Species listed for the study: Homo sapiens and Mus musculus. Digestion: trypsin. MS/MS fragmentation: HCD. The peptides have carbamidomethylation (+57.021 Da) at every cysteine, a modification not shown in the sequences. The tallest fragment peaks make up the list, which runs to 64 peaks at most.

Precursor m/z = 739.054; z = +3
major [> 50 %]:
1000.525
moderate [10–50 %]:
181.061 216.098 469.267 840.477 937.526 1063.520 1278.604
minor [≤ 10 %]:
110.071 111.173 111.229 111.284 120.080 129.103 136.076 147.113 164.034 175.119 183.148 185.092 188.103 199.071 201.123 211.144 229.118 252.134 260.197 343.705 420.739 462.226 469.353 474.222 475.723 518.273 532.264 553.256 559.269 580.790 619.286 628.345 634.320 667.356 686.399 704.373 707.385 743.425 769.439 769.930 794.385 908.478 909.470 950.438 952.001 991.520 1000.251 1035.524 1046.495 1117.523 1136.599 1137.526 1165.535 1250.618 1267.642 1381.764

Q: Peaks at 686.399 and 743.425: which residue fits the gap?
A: Gap: 57.026 | Match: glycine (G) | Residue mass: 57.021

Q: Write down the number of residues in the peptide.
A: 20 residues.

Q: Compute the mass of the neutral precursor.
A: (m/z − 1.00728) × 3 = 2214.140 Da.

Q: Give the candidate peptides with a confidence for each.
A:
* SQPSYDRPSFLPPGPGLMLR 0.90

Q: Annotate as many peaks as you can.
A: {"y18++": 1000.525, "y9++": 469.267, "b2": 216.098, "y8": 840.477, "y9": 937.526, "b11": 1278.604, "a11": 1250.618, "y8++": 420.739, "y14++": 769.439, "a2": 188.103, "y7": 743.425, "LP-CO internal": 183.148, "imm F": 120.080, "b2-NH3": 199.071, "y6": 686.399, "imm Y": 136.076, "y1": 175.119, "y17++": 952.001, "y18-H2O++": 991.520, "LP internal": 211.144, "y6++": 343.705, "b10": 1165.535, "y13": 1381.764, "PS internal": 185.092, "PSYDR internal": 619.286, "PPG internal": 252.134, "a10": 1137.526, "y16++": 908.478, "y18+++": 667.356}